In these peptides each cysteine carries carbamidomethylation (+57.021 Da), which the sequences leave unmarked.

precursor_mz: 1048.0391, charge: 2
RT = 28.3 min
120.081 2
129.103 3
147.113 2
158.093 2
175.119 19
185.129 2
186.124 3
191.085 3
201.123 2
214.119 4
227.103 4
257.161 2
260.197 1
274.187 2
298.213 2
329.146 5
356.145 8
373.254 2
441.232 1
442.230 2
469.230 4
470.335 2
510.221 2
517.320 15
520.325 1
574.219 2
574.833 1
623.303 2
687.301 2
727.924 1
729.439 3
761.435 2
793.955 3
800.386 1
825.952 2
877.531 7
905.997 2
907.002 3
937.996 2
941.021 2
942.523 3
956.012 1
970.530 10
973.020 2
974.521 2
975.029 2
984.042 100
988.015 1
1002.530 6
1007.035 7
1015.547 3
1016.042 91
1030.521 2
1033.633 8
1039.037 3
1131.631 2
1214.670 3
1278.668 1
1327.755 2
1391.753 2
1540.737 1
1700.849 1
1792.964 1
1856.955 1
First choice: M(ox)APEEIIM(ox)DRPFLFVVR (prob. 99%)
Elemental formula: C95H151N23O26S2; Monoisotopic mass: 2094.0642 Da; Mass error: -0.3 ppm; Backbone bonds with an ion: 12 of 16; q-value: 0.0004; Species: Homo sapiens; Measured neutral mass: 2094.064 Da; Order not shown by the fragments: A2-E4, P11-L13
Identified fragments: precursor-CH4SO^2+ = 1016.042, y1 = 175.119, y8^2+ = 517.320, internal PEE = 356.145, y8 = 1033.633, y7 = 877.531, internal PEEI = 469.230, y16-CH4SO^2+ = 942.523, y12-CH4SO^2+ = 729.439, y13-CH4SO^2+ = 793.955, precursor-H2O^2+ = 1039.037, a2 = 191.085, b6 = 687.301, y16^2+ 13C = 975.029, b6-CH4SO = 623.303, y12^2+ = 761.435, y2-NH3 = 257.161, immonium F = 120.081, y13^2+ = 825.952, b5 = 574.219, y16^2+ = 974.521, y9-NH3 = 1131.631, b5-CH4SO = 510.221, y1-NH3 = 158.093, y3 = 373.254, y2 = 274.187, y11-NH3 = 1391.753, b16-CH4SO = 1856.955, y10-NH3 = 1278.668, b7 = 800.386, y9^2+ = 574.833, y4 = 520.325
Probable co-eluting peptide: NVDLLSDMVQEHDEPILK [z=2] - y1 = 147.113, b2 = 214.119, y2 = 260.197, b3 = 329.146, b4 = 442.230, y4 = 470.335, y13 = 1540.737

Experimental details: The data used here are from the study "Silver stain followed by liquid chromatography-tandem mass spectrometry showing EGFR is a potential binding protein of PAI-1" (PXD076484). Organism(s): Homo sapiens. Conditions of this sample: strain: Panc-1; material: pancreatic ductal adenocarcinoma cells; treatment: pull-down with bait Flag-PAI-1; extract: anti-Flag immunoprecipitate. Proteins were subjected to digestion with trypsin. These are HCD spectra acquired on Q Exactive Plus.